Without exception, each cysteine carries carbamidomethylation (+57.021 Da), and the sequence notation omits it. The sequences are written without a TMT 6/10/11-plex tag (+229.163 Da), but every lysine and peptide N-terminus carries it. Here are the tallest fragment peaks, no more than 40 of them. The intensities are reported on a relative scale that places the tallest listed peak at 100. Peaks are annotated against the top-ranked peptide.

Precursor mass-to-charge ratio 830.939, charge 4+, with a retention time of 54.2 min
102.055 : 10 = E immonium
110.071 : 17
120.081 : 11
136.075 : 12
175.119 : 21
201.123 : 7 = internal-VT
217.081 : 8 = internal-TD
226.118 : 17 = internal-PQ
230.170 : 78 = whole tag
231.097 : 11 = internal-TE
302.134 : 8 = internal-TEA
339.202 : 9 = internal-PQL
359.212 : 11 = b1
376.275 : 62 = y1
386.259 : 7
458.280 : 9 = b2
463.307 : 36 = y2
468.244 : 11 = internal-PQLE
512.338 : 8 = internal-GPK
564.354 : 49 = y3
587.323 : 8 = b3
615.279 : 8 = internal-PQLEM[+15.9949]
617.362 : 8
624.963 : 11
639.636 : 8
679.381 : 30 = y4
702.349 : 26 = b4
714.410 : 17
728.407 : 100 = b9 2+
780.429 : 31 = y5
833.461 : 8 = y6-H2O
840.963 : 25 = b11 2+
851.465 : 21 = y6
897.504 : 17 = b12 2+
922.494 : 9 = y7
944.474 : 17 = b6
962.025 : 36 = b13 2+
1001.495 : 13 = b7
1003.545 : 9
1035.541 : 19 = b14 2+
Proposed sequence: EVEDELGPKPQLEM[+15.9949]VTEAATDTSK 0.99
Modifications: oxidation on M14
Molecular formula: C134[13C]12H241N30[15N]3O51S
Intensity explained: 85%
Bonds covered: 18 of 23
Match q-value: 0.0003
From protein: Lon protease homolog, mitochondrial (Lonp1, Q8CGK3)
Measured neutral mass: 3319.727 Da
Order not shown by the fragments: E5-L6, P8-K9, P10-Q11, V15-E17

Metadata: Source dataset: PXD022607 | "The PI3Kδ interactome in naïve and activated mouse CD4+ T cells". Sample organism: Mus musculus. The sample: material: CD4+ T cell blasts; extract: streptavidin affinity purification; mixed: p110δ-AviTag vs control pull-down, unstimulated vs TCR-stimulated. Proteins were digested with trypsin. The spectra come from Q Exactive Plus, and fragmentation was by HCD.